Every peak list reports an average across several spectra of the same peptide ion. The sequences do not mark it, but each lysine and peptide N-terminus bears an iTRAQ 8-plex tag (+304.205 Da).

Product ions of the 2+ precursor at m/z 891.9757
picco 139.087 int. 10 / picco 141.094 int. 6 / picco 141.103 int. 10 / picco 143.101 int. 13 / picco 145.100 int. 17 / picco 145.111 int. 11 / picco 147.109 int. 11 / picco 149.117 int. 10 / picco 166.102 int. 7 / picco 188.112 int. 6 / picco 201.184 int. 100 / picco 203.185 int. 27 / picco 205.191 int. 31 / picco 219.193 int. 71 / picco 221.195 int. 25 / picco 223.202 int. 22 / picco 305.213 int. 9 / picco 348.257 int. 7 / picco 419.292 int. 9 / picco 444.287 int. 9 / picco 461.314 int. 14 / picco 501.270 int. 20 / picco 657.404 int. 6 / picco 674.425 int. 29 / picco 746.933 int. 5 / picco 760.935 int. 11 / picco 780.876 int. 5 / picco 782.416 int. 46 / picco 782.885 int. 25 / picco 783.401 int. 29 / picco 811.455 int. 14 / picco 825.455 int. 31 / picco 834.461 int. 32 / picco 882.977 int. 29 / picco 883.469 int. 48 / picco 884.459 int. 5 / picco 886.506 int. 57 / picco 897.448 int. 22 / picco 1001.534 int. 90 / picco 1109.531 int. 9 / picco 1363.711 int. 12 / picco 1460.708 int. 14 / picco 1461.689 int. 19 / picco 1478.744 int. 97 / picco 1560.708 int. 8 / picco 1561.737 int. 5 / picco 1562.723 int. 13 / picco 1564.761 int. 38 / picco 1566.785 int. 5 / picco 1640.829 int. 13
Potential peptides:
#1 RVNPDDSKED	0.99
Mods: only the fixed ones
Formula: C60[13C]14H123N21[15N]2O27
Theoretical neutral mass: 1781.9369 Da
Bond coverage: 6 of 9
Source protein: 30S ribosome-binding factor (rbfA, P0A7G2)
Residues: 124-133
Organism: Escherichia coli
Peak identities: 1001.53 [b6], 886.51 [b5], 883.47 [precursor-NH3^2], 782.42 [y4], 825.46 [b9^2], 882.98 [precursor-H2O^2], 674.43 [b3], 897.45 [y5], 501.27 [b6^2], 461.31 [b1], 760.94 [b8^2], 1109.53 [y7], 305.21 [whole tag], 657.40 [b3-NH3]

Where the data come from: Species sampled: Escherichia coli. Peptide fragmentation: HCD.